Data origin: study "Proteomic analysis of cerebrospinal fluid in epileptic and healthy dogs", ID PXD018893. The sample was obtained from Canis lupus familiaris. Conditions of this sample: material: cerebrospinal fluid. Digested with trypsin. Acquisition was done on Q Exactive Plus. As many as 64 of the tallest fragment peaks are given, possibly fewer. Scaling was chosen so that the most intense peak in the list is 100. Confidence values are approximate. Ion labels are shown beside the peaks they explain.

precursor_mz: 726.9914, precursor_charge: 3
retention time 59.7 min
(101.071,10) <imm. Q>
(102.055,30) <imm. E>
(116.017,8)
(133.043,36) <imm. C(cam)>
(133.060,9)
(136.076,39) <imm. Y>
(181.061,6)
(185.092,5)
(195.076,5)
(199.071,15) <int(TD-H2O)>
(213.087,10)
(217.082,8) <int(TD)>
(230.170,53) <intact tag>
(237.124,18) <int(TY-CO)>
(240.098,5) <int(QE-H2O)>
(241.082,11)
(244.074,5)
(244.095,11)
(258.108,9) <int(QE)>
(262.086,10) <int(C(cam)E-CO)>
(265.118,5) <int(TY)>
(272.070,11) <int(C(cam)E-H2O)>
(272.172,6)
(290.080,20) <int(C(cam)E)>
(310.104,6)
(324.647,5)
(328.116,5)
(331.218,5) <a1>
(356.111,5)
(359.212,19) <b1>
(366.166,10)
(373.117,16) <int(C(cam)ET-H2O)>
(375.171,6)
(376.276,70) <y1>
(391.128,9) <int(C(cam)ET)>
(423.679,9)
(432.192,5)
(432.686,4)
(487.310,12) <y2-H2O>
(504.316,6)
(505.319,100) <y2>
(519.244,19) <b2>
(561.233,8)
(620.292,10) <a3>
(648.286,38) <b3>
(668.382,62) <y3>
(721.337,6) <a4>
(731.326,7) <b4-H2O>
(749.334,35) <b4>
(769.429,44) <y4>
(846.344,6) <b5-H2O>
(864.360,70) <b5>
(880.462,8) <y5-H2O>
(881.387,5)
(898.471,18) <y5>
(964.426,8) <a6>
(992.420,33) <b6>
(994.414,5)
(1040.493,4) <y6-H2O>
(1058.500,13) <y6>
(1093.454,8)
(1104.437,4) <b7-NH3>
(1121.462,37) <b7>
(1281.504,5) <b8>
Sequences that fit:
1) (tmt)-EC(cam)ETDQEC(cam)ETYEK(tmt) (99%)
Chemical formula: C83[13C]8H141N19[15N]2O36S2 | Precursor error: +1.2 ppm | Explained intensity: 85% | Protein: WAP, Kazal, immunoglobulin, Kunitz and NTR domain-containing protein 2 (WFIKKN2, A0A8C0NKQ9) | Organism: Canis lupus | Observed mass: 2177.952 Da | Residues whose order the peaks leave open: none